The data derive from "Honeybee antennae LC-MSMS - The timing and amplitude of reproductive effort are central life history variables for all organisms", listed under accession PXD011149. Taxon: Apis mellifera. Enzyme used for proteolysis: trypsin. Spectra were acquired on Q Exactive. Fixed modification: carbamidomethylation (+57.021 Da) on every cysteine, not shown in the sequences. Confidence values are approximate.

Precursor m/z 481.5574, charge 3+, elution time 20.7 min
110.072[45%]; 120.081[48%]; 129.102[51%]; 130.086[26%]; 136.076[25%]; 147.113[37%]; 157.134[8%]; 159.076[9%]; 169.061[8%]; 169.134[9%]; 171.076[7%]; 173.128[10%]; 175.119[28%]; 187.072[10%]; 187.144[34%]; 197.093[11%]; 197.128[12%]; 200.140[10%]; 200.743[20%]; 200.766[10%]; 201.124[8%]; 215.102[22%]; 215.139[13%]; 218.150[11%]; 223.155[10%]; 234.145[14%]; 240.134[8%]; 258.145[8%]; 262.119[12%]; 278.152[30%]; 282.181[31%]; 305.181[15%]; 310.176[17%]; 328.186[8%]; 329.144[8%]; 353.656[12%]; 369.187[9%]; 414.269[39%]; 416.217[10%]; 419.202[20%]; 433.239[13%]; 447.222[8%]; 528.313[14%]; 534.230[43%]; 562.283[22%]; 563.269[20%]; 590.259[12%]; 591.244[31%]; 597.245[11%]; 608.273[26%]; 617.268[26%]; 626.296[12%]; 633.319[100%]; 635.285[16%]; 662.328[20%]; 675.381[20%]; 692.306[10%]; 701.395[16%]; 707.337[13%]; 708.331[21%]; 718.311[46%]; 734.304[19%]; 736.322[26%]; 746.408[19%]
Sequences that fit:
1. RFDDTTVQSDMK [99%]
PTMs: none; Elemental formula: C59H95N17O23S; Calculated mass: 1441.6507 Da; Precursor mass error: -0.3 ppm; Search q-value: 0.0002; Protein match: Heat shock 70 kDa protein cognate 4 (410620, A0A7M6UVC2); Location: 77-88; Protein's organism: Apis mellifera; Neutral mass: 1441.650 Da
Assigned peaks:
m/z 147.113: y1
m/z 278.152: y2
m/z 197.093: y3++
m/z 608.273: y5
m/z 707.337: y6
m/z 419.202: b3
m/z 534.230: b4
m/z 635.285: b5
m/z 736.322: b6
m/z 129.102: y1-H2O
m/z 130.086: y1-NH3
m/z 590.259: y5-H2O
m/z 591.244: y5-NH3
m/z 617.268: b5-H2O
m/z 718.311: b6-H2O
m/z 708.331: a6
m/z 120.081: imm F